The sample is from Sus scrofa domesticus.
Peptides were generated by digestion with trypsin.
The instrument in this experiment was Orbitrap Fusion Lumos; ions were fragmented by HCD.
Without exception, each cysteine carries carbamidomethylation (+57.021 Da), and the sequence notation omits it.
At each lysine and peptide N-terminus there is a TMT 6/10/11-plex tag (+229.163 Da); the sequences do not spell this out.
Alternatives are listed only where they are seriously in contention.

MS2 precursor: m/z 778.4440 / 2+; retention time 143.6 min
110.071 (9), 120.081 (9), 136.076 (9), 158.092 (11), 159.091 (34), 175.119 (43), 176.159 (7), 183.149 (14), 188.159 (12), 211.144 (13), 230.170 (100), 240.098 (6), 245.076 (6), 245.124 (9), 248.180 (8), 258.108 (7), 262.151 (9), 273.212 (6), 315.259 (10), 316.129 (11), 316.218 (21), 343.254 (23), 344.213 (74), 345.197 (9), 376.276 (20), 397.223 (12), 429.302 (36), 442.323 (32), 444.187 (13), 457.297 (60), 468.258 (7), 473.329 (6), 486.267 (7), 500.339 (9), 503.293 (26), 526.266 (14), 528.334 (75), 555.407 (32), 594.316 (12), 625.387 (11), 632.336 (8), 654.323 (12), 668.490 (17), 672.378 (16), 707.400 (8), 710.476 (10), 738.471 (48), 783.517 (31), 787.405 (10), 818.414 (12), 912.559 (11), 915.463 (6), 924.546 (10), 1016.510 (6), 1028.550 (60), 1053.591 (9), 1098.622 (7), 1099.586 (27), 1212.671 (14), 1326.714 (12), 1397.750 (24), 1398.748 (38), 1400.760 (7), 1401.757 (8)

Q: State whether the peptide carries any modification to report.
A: No reportable modification.

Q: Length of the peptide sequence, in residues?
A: 11 residues.

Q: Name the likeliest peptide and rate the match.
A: NLAPIWEQLSR
Confidence in the match: confident

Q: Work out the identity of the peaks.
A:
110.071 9 none
120.081 9 none
136.076 9 none
158.092 11 y1-NH3
159.091 34 immonium W
175.119 43 y1
176.159 7 none
183.149 14 PI-CO internal
188.159 12 none
211.144 13 PI internal
230.170 100 whole tag
240.098 6 EQ-H2O internal
245.076 6 none
245.124 9 y2-NH3
248.180 8 none
258.108 7 EQ internal
262.151 9 y2
273.212 6 none
315.259 10 none
316.129 11 WE internal
316.218 21 a1
343.254 23 none
344.213 74 b1
345.197 9 none
376.276 20 none
397.223 12 PIW internal
429.302 36 a2
442.323 32 none
444.187 13 WEQ internal
457.297 60 b2
468.258 7 APIW internal
473.329 6 none
486.267 7 y4-NH3
500.339 9 a3
503.293 26 y4
526.266 14 PIWE internal
528.334 75 b3
555.407 32 none
594.316 12 none
625.387 11 b4
632.336 8 y5
654.323 12 PIWEQ internal
668.490 17 none
672.378 16 none
707.400 8 none
710.476 10 a5
738.471 48 b5
783.517 31 none
787.405 10 none
818.414 12 y6
912.559 11 none
915.463 6 none
924.546 10 b6
1016.510 6 none
1028.550 60 y8
1053.591 9 b7
1098.622 7 none
1099.586 27 y9
1212.671 14 y10
1326.714 12 none
1397.750 24 none
1398.748 38 none
1400.760 7 none
1401.757 8 none